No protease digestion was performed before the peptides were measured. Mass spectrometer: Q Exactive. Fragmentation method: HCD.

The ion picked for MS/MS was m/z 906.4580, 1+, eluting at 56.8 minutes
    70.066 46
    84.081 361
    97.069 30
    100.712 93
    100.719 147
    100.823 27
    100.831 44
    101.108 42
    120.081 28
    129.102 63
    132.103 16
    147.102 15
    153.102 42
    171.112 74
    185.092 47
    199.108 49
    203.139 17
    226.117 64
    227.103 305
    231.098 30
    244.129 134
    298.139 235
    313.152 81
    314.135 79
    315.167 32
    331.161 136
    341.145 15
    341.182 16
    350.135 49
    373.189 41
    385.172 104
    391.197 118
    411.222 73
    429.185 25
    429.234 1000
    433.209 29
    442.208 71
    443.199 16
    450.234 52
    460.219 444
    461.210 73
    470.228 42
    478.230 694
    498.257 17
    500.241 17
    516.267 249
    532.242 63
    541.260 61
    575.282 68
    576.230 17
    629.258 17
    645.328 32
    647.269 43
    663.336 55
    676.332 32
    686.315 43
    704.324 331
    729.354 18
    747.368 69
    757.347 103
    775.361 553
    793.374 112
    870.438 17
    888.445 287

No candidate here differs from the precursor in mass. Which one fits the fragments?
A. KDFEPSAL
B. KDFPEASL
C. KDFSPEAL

Answer: C, KDFSPEAL. Totals of matched b and y ions: 8 for A, 6 for B and 11 for C.

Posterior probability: 99%
Assignments: {"immonium P": 70.07, "immonium K-NH3": 84.08, "a1": 101.11, "immonium F": 120.08, "y1": 132.10, "SP internal": 185.09, "PE-CO internal": 199.11, "y2": 203.14, "PE internal": 227.10, "b2": 244.13, "PEA internal": 298.14, "SPE internal": 314.14, "DFS internal": 350.14, "SPEA internal": 385.17, "b3": 391.20, "y4-H2O": 411.22, "y4": 429.23, "a4": 450.23, "b4-H2O": 460.22, "b4": 478.23, "y5-H2O": 498.26, "y5": 516.27, "b5": 575.28, "y6-H2O": 645.33, "y6": 663.34, "a6": 676.33, "b6-H2O": 686.32, "b6": 704.32, "a7": 747.37, "b7-H2O": 757.35, "b7": 775.36, "precursor-H2O": 888.45}